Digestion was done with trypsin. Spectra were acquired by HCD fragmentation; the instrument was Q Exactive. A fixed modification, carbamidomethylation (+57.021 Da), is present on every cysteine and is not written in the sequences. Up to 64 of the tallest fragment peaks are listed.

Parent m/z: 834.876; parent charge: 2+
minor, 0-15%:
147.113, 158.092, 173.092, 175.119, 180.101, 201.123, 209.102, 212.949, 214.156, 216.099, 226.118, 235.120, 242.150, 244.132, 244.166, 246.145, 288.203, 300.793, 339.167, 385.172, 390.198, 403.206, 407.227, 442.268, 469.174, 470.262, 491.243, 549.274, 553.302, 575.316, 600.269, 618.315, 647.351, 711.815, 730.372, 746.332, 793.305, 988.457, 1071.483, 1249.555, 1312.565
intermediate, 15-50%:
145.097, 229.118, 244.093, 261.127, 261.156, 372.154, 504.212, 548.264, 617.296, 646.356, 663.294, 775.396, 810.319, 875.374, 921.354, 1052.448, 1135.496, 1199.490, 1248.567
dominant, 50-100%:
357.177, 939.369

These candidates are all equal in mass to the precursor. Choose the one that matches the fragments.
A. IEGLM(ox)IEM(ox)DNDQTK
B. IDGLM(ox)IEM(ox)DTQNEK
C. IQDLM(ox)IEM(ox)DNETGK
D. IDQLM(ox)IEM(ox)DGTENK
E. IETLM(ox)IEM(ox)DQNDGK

D, IDQLM(ox)IEM(ox)DGTENK. b and y ions matched: 2 for A, 3 for B, 13 for C, 16 for D and 2 for E.

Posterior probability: 0.99
Ions assigned: 147.113 is y1; 201.123 is a2; 214.156 is internal-QL-CO; 216.099 is internal-DQ-CO; 229.118 is b2; 242.150 is internal-QL; 244.093 is internal-DQ; 244.132 is y2-NH3; 261.127 is internal-LM(ox); 261.156 is y2; 339.167 is b3-H2O; 357.177 is b3; 390.198 is y3; 442.268 is a4; 470.262 is b4; 491.243 is y4; 504.212 is internal-DQLM(ox); 548.264 is y5; 600.269 is b5-NH3; 617.296 is b5; 663.294 is y6; 711.815 is y12-H2O++; 730.372 is b6; 746.332 is y7-CH4SO; 793.305 is y7-NH3; 810.319 is y7; 875.374 is y8-CH4SO; 921.354 is y8-H2O; 939.369 is y8; 988.457 is b8-H2O; 1052.448 is y9; 1135.496 is y10-CH4SO; 1199.490 is y10; 1248.567 is y11-CH4SO; 1312.565 is y11